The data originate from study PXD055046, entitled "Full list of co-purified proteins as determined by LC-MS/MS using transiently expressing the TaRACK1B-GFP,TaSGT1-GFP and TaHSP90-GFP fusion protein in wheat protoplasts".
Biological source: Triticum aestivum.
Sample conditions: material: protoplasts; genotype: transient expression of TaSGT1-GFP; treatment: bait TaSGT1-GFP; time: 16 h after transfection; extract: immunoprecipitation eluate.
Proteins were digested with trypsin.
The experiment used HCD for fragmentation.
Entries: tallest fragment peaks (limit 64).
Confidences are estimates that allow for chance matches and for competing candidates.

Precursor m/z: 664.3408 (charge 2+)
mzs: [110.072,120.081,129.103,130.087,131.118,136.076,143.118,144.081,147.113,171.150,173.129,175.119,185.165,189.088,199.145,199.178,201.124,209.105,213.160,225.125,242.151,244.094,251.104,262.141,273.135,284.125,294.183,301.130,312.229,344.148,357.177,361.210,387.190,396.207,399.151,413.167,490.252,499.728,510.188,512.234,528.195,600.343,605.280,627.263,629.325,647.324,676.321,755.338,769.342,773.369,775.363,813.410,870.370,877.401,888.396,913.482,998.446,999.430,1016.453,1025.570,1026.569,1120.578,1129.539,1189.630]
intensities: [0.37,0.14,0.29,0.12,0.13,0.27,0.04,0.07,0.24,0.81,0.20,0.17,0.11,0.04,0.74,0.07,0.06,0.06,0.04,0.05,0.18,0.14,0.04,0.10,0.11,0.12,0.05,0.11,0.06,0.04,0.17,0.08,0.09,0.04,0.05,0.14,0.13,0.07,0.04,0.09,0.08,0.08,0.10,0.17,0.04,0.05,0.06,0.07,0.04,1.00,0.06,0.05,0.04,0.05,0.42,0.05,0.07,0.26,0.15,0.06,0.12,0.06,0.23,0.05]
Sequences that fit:
1) VVIQDPADEVDK (99%)
Molecular formula: C57H94N14O22 | Theoretical neutral mass: 1326.6667 Da | Precursor mass error: +0.3 ppm | Bond coverage: 10 of 11 | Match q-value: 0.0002 | Precursor neutral mass: 1326.667 Da | Order not shown by the fragments: none
Marked peaks: 129.10: y1-H2O | 130.09: y1-NH3 | 147.11: y1 | 171.15: a2 | 185.17: int. VI-CO | 199.15: b2 | 213.16: int. VI | 242.15: int. IQ | 244.09: int. QD | 262.14: y2 | 284.13: int. DPA | 312.23: b3 | 344.15: int. DEV | 357.18: int. IQD | 361.21: y3 | 387.19: y7++ | 399.15: int. DPAD | 413.17: int. PADE | 490.25: y4 | 499.73: y9-H2O++ | 512.23: int. PADEV | 605.28: y5 | 627.26: int. PADEVD | 676.32: y6 | 773.37: y7 | 888.40: y8 | 998.45: y9-H2O | 999.43: y9-NH3 | 1016.45: y9 | 1129.54: y10